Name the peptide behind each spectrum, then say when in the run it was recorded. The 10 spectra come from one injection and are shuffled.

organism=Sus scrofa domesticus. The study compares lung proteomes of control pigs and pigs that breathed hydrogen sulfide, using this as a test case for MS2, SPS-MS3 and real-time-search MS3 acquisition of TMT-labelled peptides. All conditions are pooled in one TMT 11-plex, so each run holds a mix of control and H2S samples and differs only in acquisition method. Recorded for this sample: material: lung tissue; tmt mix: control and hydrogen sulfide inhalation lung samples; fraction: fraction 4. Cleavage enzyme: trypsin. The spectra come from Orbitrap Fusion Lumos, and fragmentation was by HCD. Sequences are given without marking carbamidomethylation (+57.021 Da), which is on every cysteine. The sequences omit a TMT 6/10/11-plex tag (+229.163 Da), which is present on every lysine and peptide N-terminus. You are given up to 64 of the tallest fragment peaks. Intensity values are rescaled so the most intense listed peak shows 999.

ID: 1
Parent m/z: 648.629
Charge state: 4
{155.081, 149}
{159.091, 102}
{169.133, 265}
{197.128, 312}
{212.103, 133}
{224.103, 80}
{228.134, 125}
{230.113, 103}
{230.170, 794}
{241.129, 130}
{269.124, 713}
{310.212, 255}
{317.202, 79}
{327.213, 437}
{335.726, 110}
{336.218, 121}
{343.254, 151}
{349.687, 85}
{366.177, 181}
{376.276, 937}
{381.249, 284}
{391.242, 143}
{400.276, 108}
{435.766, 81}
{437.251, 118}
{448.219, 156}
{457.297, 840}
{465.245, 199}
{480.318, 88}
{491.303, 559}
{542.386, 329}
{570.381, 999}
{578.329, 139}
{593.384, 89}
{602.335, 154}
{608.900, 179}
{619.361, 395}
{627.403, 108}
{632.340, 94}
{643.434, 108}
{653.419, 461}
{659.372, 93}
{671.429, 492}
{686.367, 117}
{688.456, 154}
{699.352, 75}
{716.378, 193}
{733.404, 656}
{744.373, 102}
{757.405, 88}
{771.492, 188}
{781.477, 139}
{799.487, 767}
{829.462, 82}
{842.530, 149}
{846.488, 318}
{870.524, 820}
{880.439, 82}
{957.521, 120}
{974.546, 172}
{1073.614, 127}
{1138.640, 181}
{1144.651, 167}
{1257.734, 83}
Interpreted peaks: y1 (376.276), y2 (491.303), y3 (619.361), y4 (733.404), y5 (846.488), y6 (974.546), y7 (1073.614), y8 (1144.651), y9 (1257.734), b1 (343.254), b2 (400.276), b3 (457.297), b4 (570.381), b5 (671.429), b6 (799.487), b7 (870.524), b10 (1138.640), y3-NH3 (602.335), y4-NH3 (716.378), y5-NH3 (829.462), y6-NH3 (957.521), b5-H2O (653.419), b6-H2O (781.477), a4 (542.386), a5 (643.434), a6 (771.492), a7 (842.530), internal-PG (155.081), internal-PV-CO (169.133), internal-PV (197.128), internal-NP (212.103), internal-VQ (228.134), internal-TQ (230.113), internal-PGN (269.124), internal-PVL (310.212), internal-PGNP (366.177), internal-PVLA (381.249), internal-PGNPV (465.245), internal-PVLAV (480.318), internal-PGNPVL (578.329), cleaved tag (230.170)
Top hit: LGGLTQAPGNPVLAVQINQDK
Conf.: secure, 99%
RT (min): 141.9

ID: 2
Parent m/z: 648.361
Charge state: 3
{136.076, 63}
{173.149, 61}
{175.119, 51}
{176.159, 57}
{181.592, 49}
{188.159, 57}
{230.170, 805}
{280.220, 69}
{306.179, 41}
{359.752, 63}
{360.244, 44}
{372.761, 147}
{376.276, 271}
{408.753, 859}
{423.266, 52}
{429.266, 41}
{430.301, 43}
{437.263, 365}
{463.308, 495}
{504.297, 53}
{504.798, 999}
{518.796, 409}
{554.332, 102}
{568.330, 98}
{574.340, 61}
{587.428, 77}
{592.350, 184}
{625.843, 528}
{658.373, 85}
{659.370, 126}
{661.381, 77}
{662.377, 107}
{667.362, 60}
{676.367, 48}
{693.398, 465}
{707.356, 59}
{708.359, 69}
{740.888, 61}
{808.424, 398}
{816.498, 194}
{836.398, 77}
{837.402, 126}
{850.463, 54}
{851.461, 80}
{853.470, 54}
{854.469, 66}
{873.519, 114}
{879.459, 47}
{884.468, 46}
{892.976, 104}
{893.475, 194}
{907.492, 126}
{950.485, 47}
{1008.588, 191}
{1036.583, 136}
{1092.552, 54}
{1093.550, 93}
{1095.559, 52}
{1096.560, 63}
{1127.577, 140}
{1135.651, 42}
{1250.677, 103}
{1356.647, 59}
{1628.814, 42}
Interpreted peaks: y1 (376.276), y2 (463.308), y3 (592.350), y4 (693.398), y5 (808.424), y6 (907.492), y8 (1127.577), y11 (1356.647), b1 (587.428), b4 (816.498), b4(2+) (408.753), b5 (873.519), b5(2+) (437.263), b6 (1036.583), b6(2+) (518.796), b7 (1135.651), b7(2+) (568.330), b8 (1250.677), b8(2+) (625.843), b9(2+) (676.367), b10(2+) (740.888), y3-H2O (574.340), b9-H2O(2+) (667.362), a6 (1008.588), immonium Y (136.076), cleaved tag (230.170)
Top hit: KGGDGYVDTESK
Conf.: secure, 99%
RT (min): 66.8

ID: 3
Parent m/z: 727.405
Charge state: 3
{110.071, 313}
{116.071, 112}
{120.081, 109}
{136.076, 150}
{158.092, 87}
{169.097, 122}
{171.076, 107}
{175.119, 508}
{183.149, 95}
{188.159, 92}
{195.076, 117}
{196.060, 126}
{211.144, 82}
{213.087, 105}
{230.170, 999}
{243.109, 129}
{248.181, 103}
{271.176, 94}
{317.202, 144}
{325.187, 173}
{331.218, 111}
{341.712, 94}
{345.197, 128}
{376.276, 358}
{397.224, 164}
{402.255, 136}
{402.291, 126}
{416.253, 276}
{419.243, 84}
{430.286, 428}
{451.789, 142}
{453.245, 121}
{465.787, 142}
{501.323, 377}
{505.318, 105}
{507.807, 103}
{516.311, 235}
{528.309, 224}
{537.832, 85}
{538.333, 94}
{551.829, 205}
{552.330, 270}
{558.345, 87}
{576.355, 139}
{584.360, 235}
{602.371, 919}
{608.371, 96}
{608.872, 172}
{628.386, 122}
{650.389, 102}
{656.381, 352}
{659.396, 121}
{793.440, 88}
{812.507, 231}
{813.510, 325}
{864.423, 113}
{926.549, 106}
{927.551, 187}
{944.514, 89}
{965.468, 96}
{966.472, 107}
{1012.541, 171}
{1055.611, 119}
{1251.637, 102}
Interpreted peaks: y1 (175.119), y3 (419.243), y7 (864.423), y8 (965.468), b1 (345.197), b3(2+) (416.253), b4(2+) (465.787), b5(2+) (516.311), b6(2+) (551.829), b7(2+) (608.371), y1-NH3 (158.092), y2-NH3 (271.176), a1 (317.202), cleaved tag (230.170), b6(2+) 13C (552.330), y8 13C (966.472)
Top hit: DKEVTALTSQTEMLR
Conf.: secure, 99%
RT (min): 113.0

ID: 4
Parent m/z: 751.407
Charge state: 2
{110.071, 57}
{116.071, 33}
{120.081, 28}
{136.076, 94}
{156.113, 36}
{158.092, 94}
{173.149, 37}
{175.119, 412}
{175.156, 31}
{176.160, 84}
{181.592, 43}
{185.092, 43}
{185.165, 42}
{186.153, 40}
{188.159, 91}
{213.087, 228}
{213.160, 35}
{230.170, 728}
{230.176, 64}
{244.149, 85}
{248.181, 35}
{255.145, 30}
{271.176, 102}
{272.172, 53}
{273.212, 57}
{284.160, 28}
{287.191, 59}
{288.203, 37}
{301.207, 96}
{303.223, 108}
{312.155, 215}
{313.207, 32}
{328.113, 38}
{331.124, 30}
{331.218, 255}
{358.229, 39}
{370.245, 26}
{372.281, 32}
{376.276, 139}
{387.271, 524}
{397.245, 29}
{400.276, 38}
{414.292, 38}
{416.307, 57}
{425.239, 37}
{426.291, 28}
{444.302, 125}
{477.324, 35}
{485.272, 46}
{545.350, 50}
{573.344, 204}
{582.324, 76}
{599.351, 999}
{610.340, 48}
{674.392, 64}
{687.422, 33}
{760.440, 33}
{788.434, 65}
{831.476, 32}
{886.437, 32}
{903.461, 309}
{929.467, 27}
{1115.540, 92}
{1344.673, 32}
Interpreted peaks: y1 (175.119), y2 (288.203), y3 (387.271), y5 (599.351), y8 (929.467), b1 (331.218), b2 (444.302), b3 (573.344), b4 (674.392), b5 (788.434), b6 (903.461), b8 (1115.540), y1-NH3 (158.092), y2-NH3 (271.176), y3-NH3 (370.245), y4-NH3 (485.272), y5-NH3 (582.324), b2-H2O (426.291), b6-NH3 (886.437), a1 (303.223), a2 (416.307), a3 (545.350), a5 (760.440), internal-DP-CO (185.092), internal-VL-CO (185.165), internal-DP (213.087), internal-VL (213.160), internal-PDV (312.155), internal-DPD (328.113), internal-TND (331.124), internal-PDVL (425.239), cleaved tag (230.170)
Top hit: TIETNDPDVLR
Conf.: secure, 99%
RT (min): 91.3

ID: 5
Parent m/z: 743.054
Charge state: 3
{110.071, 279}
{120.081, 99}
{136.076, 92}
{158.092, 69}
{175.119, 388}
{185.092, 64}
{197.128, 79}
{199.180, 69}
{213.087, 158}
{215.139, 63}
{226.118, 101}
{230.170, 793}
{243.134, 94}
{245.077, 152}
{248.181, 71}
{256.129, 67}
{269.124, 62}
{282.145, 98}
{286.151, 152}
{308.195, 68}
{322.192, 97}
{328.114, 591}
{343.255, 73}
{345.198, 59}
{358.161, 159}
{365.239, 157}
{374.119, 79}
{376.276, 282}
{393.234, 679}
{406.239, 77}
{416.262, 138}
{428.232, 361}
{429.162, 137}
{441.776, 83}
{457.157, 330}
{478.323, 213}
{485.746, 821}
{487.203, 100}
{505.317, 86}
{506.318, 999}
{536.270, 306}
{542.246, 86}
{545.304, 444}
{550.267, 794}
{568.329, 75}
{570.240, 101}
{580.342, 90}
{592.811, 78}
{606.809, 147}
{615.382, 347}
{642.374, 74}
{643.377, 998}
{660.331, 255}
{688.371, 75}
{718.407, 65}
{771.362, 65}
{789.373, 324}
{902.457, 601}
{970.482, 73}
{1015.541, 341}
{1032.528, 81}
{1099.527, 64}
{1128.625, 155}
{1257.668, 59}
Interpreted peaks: y1 (175.119), y3 (416.262), y4 (545.304), y5 (660.331), y6 (789.373), y7 (902.457), y8 (1015.541), y9 (1128.625), y10 (1257.668), b1 (393.234), b2 (506.318), b3 (643.377), b3(2+) (322.192), b5(2+) (428.232), b6 (970.482), b6(2+) (485.746), b7 (1099.527), b7(2+) (550.267), b8(2+) (606.809), y1-NH3 (158.092), y2-NH3 (286.151), y6-H2O (771.362), a1 (365.239), a2 (478.323), a3 (615.382), internal-PD-CO (185.092), internal-PD (213.087), internal-EL-CO (215.139), internal-EL (243.134), internal-DE (245.077), internal-PDD (328.114), internal-DEL (358.161), internal-EDE (374.119), internal-PDDE (457.157), internal-LEDE (487.203), internal-PDDEL (570.240), immonium H (110.071), immonium Y (136.076), cleaved tag (230.170)
Top hit: YIHPDDELILEDELQR
Conf.: secure, 99%
RT (min): 133.0

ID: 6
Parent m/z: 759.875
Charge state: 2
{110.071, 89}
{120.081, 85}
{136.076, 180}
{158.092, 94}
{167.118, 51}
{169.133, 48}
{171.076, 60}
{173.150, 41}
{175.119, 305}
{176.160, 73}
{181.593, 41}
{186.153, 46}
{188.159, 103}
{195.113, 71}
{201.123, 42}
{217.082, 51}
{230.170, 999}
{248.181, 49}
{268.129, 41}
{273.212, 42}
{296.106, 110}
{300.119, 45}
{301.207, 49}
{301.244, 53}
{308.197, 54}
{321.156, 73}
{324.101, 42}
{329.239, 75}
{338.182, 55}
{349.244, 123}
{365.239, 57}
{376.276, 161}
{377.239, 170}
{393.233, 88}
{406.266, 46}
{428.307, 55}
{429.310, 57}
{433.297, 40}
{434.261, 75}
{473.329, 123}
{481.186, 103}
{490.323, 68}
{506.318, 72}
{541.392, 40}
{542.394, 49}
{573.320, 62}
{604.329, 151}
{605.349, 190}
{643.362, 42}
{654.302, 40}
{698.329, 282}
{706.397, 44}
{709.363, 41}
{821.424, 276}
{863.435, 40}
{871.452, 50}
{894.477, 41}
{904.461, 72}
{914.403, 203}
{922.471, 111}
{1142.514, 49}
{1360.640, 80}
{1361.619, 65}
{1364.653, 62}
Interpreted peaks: y1 (175.119), y2 (338.182), y5 (698.329), y7 (914.403), y9 (1142.514), b1 (377.239), b2 (490.323), b3 (605.349), b4 (706.397), b5 (821.424), b6 (922.471), y1-NH3 (158.092), y2-NH3 (321.156), y3-NH3 (481.186), b6-H2O (904.461), a1 (349.244), a6 (894.477), immonium F (120.081), immonium Y (136.076), cleaved tag (230.170)
Top hit: FLDTDTVCYR
Conf.: secure, 99%
RT (min): 117.9

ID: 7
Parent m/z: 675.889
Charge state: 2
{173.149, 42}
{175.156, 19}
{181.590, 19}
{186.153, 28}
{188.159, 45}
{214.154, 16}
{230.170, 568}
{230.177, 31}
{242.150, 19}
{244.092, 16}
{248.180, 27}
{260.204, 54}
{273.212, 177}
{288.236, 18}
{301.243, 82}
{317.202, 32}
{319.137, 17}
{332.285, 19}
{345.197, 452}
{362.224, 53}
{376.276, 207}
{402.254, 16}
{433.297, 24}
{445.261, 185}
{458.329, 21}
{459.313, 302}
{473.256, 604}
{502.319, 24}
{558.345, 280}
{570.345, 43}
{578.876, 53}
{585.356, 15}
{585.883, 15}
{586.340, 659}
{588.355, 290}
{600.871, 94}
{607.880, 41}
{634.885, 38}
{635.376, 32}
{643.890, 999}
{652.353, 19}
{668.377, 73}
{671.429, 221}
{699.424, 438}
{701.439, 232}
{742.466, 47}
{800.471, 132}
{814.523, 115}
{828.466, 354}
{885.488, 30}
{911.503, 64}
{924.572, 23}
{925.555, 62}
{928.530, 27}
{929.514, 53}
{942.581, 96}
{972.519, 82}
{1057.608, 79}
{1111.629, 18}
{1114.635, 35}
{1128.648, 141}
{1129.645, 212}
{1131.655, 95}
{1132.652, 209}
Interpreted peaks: y1 (376.276), y3 (652.353), b1 (345.197), b2 (473.256), b3 (586.340), b4 (699.424), b5 (828.466), y2-CH4SO (459.313), y3-CH4SO (588.355), y4-CH4SO (701.439), y5-CH4SO (814.523), y6-CH4SO (942.581), b6-CH4SO (911.503), a1 (317.202), a2 (445.261), a3 (558.345), a4 (671.429), a5 (800.471), prec-CH4SO(2+) (643.890), cleaved tag (230.170)
Top hit: DQLIEM[+15.9949]K
Conf.: probable, 95%
RT (min): 84.1

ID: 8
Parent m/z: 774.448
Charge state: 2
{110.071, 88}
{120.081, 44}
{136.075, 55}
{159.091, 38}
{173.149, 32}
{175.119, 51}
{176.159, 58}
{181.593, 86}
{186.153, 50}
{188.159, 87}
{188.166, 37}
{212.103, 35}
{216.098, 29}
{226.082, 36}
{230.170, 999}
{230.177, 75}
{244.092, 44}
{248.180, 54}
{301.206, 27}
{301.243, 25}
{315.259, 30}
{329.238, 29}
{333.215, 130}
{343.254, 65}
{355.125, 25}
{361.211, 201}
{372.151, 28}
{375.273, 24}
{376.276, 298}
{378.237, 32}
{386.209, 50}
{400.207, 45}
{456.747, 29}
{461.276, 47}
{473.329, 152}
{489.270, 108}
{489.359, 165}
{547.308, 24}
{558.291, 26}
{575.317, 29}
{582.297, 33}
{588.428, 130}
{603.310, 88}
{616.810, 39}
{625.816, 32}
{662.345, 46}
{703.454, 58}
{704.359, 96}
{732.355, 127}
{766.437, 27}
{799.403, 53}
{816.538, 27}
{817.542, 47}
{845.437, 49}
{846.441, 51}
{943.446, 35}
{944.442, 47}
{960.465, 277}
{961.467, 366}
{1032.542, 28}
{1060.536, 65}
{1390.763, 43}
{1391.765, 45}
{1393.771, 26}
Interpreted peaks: y1 (376.276), y2 (489.359), y3 (588.428), y4 (703.454), y5 (816.538), b1 (361.211), b2 (489.270), b3 (603.310), b4 (732.355), b5 (845.437), b6 (960.465), b6-NH3 (943.446), a1 (333.215), a2 (461.276), a3 (575.317), a4 (704.359), internal-QNE (372.151), cleaved tag (230.170), b5 13C (846.441)
Top hit: MQNELDVLK
Conf.: secure, 99%
RT (min): 122.5

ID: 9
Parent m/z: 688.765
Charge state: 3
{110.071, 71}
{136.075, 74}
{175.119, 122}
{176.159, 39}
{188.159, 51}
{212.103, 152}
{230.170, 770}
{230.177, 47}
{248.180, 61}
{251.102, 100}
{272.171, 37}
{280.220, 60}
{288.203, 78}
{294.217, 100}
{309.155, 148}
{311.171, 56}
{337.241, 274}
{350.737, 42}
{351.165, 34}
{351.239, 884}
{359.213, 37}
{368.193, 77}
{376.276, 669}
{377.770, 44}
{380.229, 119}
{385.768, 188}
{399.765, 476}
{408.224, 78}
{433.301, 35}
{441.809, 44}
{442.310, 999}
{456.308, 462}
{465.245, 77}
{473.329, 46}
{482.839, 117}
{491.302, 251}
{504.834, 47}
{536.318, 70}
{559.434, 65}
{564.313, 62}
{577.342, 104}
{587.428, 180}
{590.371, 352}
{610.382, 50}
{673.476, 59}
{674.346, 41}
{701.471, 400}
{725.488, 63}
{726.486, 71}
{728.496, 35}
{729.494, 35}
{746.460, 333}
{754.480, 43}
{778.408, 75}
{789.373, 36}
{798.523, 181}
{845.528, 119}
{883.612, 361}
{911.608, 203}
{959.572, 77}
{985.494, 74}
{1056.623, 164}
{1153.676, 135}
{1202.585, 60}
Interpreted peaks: y1 (376.276), y2 (491.302), y3 (590.371), y5 (746.460), y6 (845.528), y7 (959.572), y8 (1056.623), y9 (1153.676), y9(2+) (577.342), b1 (587.428), b1(2+) (294.217), b2 (701.471), b2(2+) (351.239), b3 (798.523), b3(2+) (399.765), b4 (911.608), b4(2+) (456.308), b5(2+) (504.834), b7(2+) (610.382), a1 (559.434), a2 (673.476), a4 (883.612), internal-NP (212.103), internal-PPN (309.155), internal-PNV (311.171), internal-PNVG (368.193), internal-PPNV (408.224), internal-PPNVG (465.245), internal-PPNVGV (564.313), cleaved tag (230.170)
Top hit: KNPLPPNVGVVDK
Conf.: secure, 99%
RT (min): 99.6

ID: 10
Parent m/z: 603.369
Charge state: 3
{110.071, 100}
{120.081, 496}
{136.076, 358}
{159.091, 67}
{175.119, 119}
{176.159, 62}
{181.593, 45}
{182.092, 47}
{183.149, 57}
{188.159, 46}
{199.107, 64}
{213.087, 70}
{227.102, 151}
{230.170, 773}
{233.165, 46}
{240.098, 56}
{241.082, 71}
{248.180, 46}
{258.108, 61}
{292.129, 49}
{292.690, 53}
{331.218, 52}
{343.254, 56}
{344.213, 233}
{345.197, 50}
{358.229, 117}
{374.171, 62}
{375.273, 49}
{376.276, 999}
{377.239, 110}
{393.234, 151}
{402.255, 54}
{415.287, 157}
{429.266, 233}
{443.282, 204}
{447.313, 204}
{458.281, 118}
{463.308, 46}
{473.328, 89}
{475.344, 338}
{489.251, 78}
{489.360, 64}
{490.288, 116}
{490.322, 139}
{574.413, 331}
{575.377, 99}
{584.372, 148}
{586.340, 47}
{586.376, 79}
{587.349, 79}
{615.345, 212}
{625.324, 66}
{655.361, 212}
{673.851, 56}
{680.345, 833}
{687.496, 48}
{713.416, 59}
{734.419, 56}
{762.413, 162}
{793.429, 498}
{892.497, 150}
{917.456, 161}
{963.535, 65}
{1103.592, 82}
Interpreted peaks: y1 (376.276), y2 (475.344), y3 (574.413), y4 (687.496), b1 (331.218), b2 (402.255), b4 (680.345), b5 (793.429), b6 (892.497), b7 (963.535), b9-H2O (1103.592), immonium Y (136.076), cleaved tag (230.170)
Top hit: TAYDIVAGTIVVK
Conf.: secure, 99%
RT (min): 142.7